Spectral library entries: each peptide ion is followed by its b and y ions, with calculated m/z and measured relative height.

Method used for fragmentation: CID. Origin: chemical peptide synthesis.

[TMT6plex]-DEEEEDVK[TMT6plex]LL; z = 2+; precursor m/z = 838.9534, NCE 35
345.197 ... 11 b1
473.295 ... 2 y6 2+
474.240 ... 15 b2
602.444 ... 10 y3
603.282 ... 21 b3
666.858 ... 2 y9 2+
701.512 ... 69 y4
716.864 ... 100 b8 2+
732.325 ... 14 b4
773.406 ... 100 b9 2+
816.539 ... 16 y5
861.368 ... 14 b5
945.582 ... 9 y6
976.394 ... 75 b6
1074.624 ... 12 y7
1075.463 ... 16 b7
1203.667 ... 14 y8
1332.710 ... 6 y9

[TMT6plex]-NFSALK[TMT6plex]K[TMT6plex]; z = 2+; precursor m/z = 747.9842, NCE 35
344.213 ... 53 b1
376.276 ... 56 y1
459.331 ... 12 y4 2+
491.282 ... 68 b2
502.847 ... 17 y5 2+
560.350 ... 62 b6 2+
576.381 ... 44 y6 2+
578.314 ... 52 b3
649.351 ... 52 b4
733.534 ... 88 y2
762.435 ... 31 b5
846.618 ... 52 y3
917.655 ... 49 y4
1004.687 ... 100 y5
1119.693 ... 59 b6
1151.755 ... 57 y6

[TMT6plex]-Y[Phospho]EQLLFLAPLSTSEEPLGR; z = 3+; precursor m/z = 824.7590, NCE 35
345.224 ... 1 y3
442.277 ... 73 y4
444.725 ... 5 y8 2+
473.200 ... 22 b1
488.241 ... 2 y9 2+
544.783 ... 3 y10 2+
571.320 ... 38 y5
593.309 ... 53 y11 2+
602.242 ... 3 b2
628.828 ... 34 y12 2+
685.370 ... 11 y13 2+
700.362 ... 33 y6
730.301 ... 15 b3
758.904 ... 21 y14 2+
787.394 ... 44 y7
815.446 ... 19 y15 2+
843.385 ... 24 b4
871.988 ... 4 y16 2+
888.442 ... 26 y8
936.017 ... 6 y17 2+
956.469 ... 56 b5
975.474 ... 31 y9
1000.539 ... 20 y18 2+
1088.558 ... 5 y10
1103.538 ... 26 b6
1185.611 ... 89 y11
1216.622 ... 44 b7
1256.648 ... 12 y12
1287.659 ... 100 b8
1369.732 ... 2 y13
1497.796 ... 4 b10

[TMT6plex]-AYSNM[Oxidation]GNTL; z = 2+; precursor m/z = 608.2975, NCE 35
233.150 ... 45 y2
464.271 ... 27 b2
551.303 ... 36 b3
665.346 ... 36 b4
752.324 ... 18 y7
812.381 ... 45 b5
869.402 ... 9 b6
983.445 ... 100 b7

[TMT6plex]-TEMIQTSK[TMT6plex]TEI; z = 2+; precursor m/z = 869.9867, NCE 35
331.218 ... 6 b1
460.260 ... 25 b2
591.301 ... 27 b3
689.394 ... 36 b8 2+
704.385 ... 25 b4
704.881 ... 8 y10 2+
719.450 ... 9 y4
739.918 ... 30 b9 2+
804.439 ... 100 b10 2+
806.482 ... 23 y5
832.444 ... 20 b5
907.530 ... 21 y6
933.491 ... 9 b6
1020.523 ... 5 b7
1035.588 ... 26 y7
1148.672 ... 18 y8
1279.713 ... 16 y9
1408.755 ... 7 y10

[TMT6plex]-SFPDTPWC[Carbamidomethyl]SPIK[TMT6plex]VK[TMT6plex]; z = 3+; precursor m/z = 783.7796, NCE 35
317.202 ... 10 b1
376.276 ... 15 y1
416.805 ... 4 y3 2+
464.271 ... 22 b2
473.347 ... 1 y4 2+
475.344 ... 10 y2
521.873 ... 30 y5 2+
565.389 ... 11 y6 2+
645.404 ... 8 y7 2+
676.350 ... 77 b4
738.444 ... 9 y8 2+
777.398 ... 1 b5
786.970 ... 11 y9 2+
832.602 ... 12 y3
837.494 ... 100 y10 2+
874.451 ... 1 b6
895.008 ... 3 y11 2+
937.997 ... 19 b12 2+
943.534 ... 52 y12 2+
945.686 ... 4 y4
987.532 ... 16 b13 2+
1017.068 ... 15 y13 2+
1042.739 ... 27 y5
1060.530 ... 20 b7
1129.771 ... 14 y6
1220.561 ... 4 b8
1289.802 ... 7 y7
1307.593 ... 4 b9
1475.881 ... 2 y8
1517.730 ... 3 b11
1572.934 ... 2 y9

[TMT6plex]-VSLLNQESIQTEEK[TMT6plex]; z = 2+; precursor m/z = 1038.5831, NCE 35
329.239 ... 29 b1
376.276 ... 41 y1
416.271 ... 48 b2
505.318 ... 53 y2
529.355 ... 61 b3
532.295 ... 2 y7 2+
596.817 ... 3 y8 2+
634.361 ... 25 y3
642.439 ... 71 b4
660.846 ... 3 y9 2+
717.867 ... 6 y10 2+
735.409 ... 70 y4
756.482 ... 62 b5
774.409 ... 4 y11 2+
863.467 ... 73 y5
874.467 ... 4 y13 2+
884.540 ... 62 b6
976.551 ... 38 y6
1013.583 ... 79 b7
1063.583 ... 96 y7
1100.615 ... 44 b8
1192.626 ... 68 y8
1213.699 ... 42 b9
1320.684 ... 40 y9
1341.758 ... 44 b10
1434.727 ... 100 y10
1442.805 ... 15 b11
1547.811 ... 41 y11
1571.848 ... 25 b12
1660.896 ... 17 y12
1700.890 ... 34 b13
1747.927 ... 64 y13

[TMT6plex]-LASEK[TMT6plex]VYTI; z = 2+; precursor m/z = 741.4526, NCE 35
343.254 ... 12 b1
414.291 ... 10 b2
494.316 ... 38 b5 2+
495.281 ... 1 y4
501.323 ... 3 b3
543.850 ... 64 b6 2+
625.381 ... 100 b7 2+
630.366 ... 12 b4
675.905 ... 74 b8 2+
852.539 ... 12 y5
981.582 ... 4 y6
987.624 ... 3 b5
1068.614 ... 14 y7
1086.692 ... 4 b6
1139.651 ... 26 y8
1249.756 ... 2 b7

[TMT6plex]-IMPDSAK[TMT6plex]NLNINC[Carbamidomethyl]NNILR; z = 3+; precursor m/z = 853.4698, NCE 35
288.203 ... 1 y2
315.190 ... 8 y5 2+
343.254 ... 19 b1
474.295 ... 19 b2
515.330 ... 2 y4
601.354 ... 8 b7 2+
622.332 ... 1 y10 2+
629.373 ... 3 y5
658.376 ... 15 b8 2+
686.374 ... 40 b4
714.918 ... 11 b9 2+
771.939 ... 30 b10 2+
773.406 ... 9 b5
789.404 ... 7 y6
828.481 ... 16 b11 2+
857.983 ... 2 y12 2+
885.503 ... 8 b12 2+
893.501 ... 4 y13 2+
903.447 ... 12 y7
937.017 ... 100 y14 2+
965.518 ... 4 b13 2+
994.531 ... 4 y15 2+
1016.531 ... 7 y8
1022.540 ... 6 b14 2+
1043.057 ... 52 y16 2+
1079.561 ... 16 b15 2+
1108.578 ... 42 y17 2+
1130.573 ... 12 y9
1136.103 ... 9 b16 2+
1192.645 ... 27 b17 2+
1201.702 ... 57 b7
1243.658 ... 5 y10
1315.744 ... 1 b8
1357.700 ... 6 y11
1714.958 ... 1 y12

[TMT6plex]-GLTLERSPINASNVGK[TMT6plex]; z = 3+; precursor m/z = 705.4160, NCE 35
287.192 ... 8 b1
376.276 ... 19 y1
400.276 ... 14 b2
433.297 ... 100 y2
450.279 ... 25 b6 2+
459.764 ... 6 y7 2+
493.795 ... 25 b7 2+
501.323 ... 17 b3
532.366 ... 39 y3
542.322 ... 6 b8 2+
564.832 ... 3 y9 2+
598.864 ... 17 b9 2+
608.348 ... 17 y10 2+
614.407 ... 25 b4
646.409 ... 36 y4
655.885 ... 31 b10 2+
686.399 ... 47 y11 2+
691.404 ... 64 b11 2+
733.441 ... 47 y5
734.920 ... 36 b12 2+
743.450 ... 50 b5
750.920 ... 17 y12 2+
791.941 ... 42 b13 2+
804.478 ... 25 y6
807.462 ... 22 y13 2+
841.475 ... 56 b14 2+
857.986 ... 28 y14 2+
869.986 ... 22 b15 2+
899.551 ... 6 b6
914.528 ... 19 y15 2+
918.521 ... 22 y7
986.583 ... 6 b7
1031.605 ... 3 y8
1128.657 ... 17 y9
1196.720 ... 6 b9
1215.689 ... 11 y10
1310.763 ... 3 b10

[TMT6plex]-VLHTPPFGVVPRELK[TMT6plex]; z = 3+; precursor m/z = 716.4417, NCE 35
290.194 ... 2 b3 2+
329.239 ... 29 b1
376.276 ... 7 y1
436.282 ... 6 y5 2+
442.323 ... 34 b2
485.816 ... 4 y6 2+
489.360 ... 8 y2
511.305 ... 1 b7 2+
535.350 ... 2 y7 2+
539.816 ... 7 b8 2+
563.861 ... 6 y8 2+
579.382 ... 27 b3
589.350 ... 16 b9 2+
618.402 ... 5 y3
637.395 ... 8 y9 2+
638.884 ... 8 b10 2+
680.429 ... 35 b4
685.922 ... 13 y10 2+
687.411 ... 3 b11 2+
734.448 ... 100 y11 2+
765.461 ... 4 b12 2+
774.503 ... 1 y4
777.482 ... 1 b5
784.972 ... 35 y12 2+
829.983 ... 4 b13 2+
853.501 ... 46 y13 2+
871.556 ... 8 y5
886.525 ... 4 b14 2+
910.043 ... 73 y14 2+
970.625 ... 2 y6
1069.693 ... 1 y7
1126.715 ... 2 y8
1177.693 ... 2 b9
1273.783 ... 4 y9
1276.761 ... 5 b10
1370.836 ... 3 y10
1467.889 ... 12 y11

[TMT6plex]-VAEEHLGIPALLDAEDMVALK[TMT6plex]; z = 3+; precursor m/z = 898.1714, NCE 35
329.239 ... 1 b1
376.276 ... 42 y1
395.757 ... 2 y5 2+
398.214 ... 11 b5 2+
400.276 ... 3 b2
454.756 ... 7 b6 2+
483.266 ... 26 b7 2+
489.360 ... 42 y2
517.791 ... 1 y7 2+
529.318 ... 8 b3
539.808 ... 3 b8 2+
553.310 ... 1 y8 2+
560.397 ... 68 y3
588.335 ... 1 b9 2+
623.853 ... 19 b10 2+
658.361 ... 13 b4
659.465 ... 41 y4
667.365 ... 2 y10 2+
680.395 ... 1 b11 2+
723.907 ... 3 y11 2+
736.937 ... 35 b12 2+
759.426 ... 2 y12 2+
790.506 ... 20 y5
794.451 ... 34 b13 2+
795.420 ... 31 b5
829.969 ... 35 b14 2+
864.494 ... 6 y14 2+
905.533 ... 18 y6
908.504 ... 8 b6
949.547 ... 3 y16 2+
952.004 ... 37 b16 2+
965.525 ... 9 b7
1017.524 ... 42 b17 2+
1018.077 ... 47 y17 2+
1034.575 ... 18 y7
1067.059 ... 71 b18 2+
1078.609 ... 58 b8
1082.598 ... 4 y18 2+
1102.577 ... 57 b19 2+
1105.612 ... 18 y8
1159.119 ... 100 b20 2+
1175.662 ... 1 b9
1182.638 ... 2 y20 2+
1220.639 ... 23 y9
1246.699 ... 2 b10
1333.724 ... 12 y10
1359.783 ... 2 b11
1446.807 ... 4 y11
1472.867 ... 1 b12
1517.845 ... 1 y12
1614.897 ... 26 y13